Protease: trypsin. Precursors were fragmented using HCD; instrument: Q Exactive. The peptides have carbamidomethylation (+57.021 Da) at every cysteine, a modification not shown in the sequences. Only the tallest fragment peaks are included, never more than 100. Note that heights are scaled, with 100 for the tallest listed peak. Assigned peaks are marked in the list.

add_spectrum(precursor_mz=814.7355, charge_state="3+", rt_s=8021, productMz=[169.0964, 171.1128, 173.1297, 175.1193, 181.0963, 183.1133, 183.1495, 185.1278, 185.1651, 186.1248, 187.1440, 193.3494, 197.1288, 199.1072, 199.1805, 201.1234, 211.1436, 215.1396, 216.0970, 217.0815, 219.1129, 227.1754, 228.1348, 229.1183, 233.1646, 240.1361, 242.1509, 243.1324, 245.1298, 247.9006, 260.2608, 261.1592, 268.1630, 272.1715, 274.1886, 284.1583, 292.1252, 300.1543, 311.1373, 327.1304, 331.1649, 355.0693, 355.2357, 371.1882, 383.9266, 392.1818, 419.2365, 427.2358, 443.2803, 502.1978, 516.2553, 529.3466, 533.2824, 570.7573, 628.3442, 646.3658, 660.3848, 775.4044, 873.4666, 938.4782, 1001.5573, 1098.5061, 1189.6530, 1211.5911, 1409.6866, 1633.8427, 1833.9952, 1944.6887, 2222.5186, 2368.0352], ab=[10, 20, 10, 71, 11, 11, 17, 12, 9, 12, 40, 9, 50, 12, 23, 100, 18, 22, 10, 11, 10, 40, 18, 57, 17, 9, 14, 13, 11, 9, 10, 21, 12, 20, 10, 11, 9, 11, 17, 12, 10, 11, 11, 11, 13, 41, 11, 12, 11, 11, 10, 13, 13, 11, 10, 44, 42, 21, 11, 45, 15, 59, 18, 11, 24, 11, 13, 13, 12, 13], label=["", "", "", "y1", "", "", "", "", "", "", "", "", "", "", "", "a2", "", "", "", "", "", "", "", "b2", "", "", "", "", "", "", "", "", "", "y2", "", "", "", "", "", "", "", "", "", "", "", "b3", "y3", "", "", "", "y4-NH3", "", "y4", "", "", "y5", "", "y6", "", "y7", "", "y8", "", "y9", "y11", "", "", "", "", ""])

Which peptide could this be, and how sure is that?
1. DLYYFLFAPTLCYELNFPR (high, 99%)

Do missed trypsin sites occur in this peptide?
Missed sites: 0.